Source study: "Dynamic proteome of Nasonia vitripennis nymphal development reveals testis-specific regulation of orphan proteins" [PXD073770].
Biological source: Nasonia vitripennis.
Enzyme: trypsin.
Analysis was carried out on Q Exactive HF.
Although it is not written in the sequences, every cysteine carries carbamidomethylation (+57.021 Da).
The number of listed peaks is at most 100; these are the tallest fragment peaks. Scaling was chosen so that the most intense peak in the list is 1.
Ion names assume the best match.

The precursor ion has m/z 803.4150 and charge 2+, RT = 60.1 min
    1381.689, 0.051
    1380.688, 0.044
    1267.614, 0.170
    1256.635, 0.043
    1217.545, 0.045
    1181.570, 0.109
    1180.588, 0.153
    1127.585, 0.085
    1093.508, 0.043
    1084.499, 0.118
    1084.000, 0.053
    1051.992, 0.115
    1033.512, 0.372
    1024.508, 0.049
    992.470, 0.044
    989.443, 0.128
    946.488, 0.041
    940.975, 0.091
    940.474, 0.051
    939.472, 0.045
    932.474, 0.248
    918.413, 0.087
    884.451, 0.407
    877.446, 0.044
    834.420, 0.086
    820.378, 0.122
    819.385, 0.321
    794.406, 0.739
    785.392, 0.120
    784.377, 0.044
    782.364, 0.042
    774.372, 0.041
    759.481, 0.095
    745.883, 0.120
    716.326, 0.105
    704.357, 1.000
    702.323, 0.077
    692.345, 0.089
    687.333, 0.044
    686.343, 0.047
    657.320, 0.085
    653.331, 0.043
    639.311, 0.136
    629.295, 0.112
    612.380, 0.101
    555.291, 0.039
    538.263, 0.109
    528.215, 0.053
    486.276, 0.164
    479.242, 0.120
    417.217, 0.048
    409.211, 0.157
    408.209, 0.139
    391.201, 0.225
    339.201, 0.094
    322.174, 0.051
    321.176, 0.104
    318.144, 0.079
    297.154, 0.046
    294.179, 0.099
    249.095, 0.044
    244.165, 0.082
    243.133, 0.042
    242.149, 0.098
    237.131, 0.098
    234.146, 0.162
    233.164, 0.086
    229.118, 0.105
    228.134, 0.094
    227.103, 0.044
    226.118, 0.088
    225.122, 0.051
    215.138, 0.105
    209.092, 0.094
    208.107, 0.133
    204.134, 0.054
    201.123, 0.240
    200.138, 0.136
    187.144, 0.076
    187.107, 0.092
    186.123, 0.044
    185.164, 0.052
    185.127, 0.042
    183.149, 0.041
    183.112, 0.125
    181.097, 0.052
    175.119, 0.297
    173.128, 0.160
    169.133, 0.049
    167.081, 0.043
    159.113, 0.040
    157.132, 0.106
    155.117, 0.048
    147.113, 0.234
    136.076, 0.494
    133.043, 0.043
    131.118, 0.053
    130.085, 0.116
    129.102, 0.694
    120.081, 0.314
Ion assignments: y1 at 147.113 | y2 at 234.146 | y3 at 321.176 | y4 at 408.209 | y5 at 479.242 | y7 at 704.357 | y8 at 819.385 | y9 at 932.474 | y10 at 1033.512 | y11 at 1180.588 | y12 at 1267.614 | y13 at 1380.688 | b2 at 226.118 | b3 at 339.201 | b10 at 1127.585 | y1-H2O at 129.102 | y1-NH3 at 130.085 | y7-H2O at 686.343 | y7-NH3 at 687.333 | b2-H2O at 208.107 | b2-NH3 at 209.092 | b3-NH3 at 322.174 | b4-NH3 at 409.211 | b5-H2O at 555.291 | b6-NH3 at 657.320 | b8-H2O at 884.451 | b11-NH3 at 1181.570 | prec-H2O^2 at 794.406 | int IS-CO at 173.128 | int IS-H2O at 183.112 | int TI-CO at 187.144 | int IS at 201.123 | int TI at 215.138 | int ID at 229.118 | int PQA at 297.154 | immonium F at 120.081 | y13 M+1 at 1381.689
Best match: QPISFTIDPQASSSK (90%)
PTMs: none | Calculated monoisotopic mass: 1604.8046 Da | Intensity explained: 57% | Bonds covered: 12 of 14 | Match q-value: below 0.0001